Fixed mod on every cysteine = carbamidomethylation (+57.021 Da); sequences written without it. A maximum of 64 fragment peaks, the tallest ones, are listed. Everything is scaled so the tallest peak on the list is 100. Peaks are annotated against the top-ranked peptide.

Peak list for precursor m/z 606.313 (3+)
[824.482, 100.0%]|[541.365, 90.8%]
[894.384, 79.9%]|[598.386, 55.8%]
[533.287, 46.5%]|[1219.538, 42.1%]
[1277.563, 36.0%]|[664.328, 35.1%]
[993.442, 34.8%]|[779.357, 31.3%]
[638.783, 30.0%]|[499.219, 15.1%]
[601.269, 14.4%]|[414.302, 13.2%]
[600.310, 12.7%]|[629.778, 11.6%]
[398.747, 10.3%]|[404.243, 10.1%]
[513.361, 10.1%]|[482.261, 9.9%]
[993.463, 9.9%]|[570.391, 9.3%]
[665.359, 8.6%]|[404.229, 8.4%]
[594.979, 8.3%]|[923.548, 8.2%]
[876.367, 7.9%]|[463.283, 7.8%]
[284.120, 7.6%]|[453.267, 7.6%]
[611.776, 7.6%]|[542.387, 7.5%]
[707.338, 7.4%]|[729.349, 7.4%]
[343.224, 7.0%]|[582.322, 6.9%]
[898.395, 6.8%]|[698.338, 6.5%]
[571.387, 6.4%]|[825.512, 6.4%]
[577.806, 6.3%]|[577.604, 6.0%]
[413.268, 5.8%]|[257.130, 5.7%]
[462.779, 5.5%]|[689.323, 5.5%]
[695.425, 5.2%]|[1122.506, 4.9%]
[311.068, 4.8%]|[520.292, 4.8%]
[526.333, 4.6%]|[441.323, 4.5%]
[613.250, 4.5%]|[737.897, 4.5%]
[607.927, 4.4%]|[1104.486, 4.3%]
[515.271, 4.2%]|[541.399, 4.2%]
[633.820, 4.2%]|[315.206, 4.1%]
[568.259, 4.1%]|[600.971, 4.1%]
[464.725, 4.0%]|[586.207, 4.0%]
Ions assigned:
404.243 y4
533.287 y5
664.328 y6
779.357 y7
894.384 y8
993.463 y9
1122.506 y10
1219.538 y11
638.783 y12(2+)
343.224 b3
541.365 b5
598.386 b6
824.482 b8
923.548 b9
707.338 b13(2+)
515.271 y5-H2O
876.367 y8-H2O
1104.486 y10-H2O
601.269 y11-H2O(2+)
629.778 y12-H2O(2+)
729.349 y14-NH3(2+)
404.229 b8-NH3(2+)
453.267 b9-H2O(2+)
633.820 b12-H2O(2+)
698.338 b13-H2O(2+)
570.391 a6
600.310 p-H2O(3+)
284.120 internal-GPE
413.268 internal-ITVV
Hits:
1. KITVVGPEVDDMELGSK, 99%
Elemental formula: C78H133N19O28S
Theoretical neutral mass: 1815.9288 Da
Intensity explained: 70%
Bond coverage: 10 of 16
Measured neutral mass: 1815.917 Da

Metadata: Digestion protease: trypsin.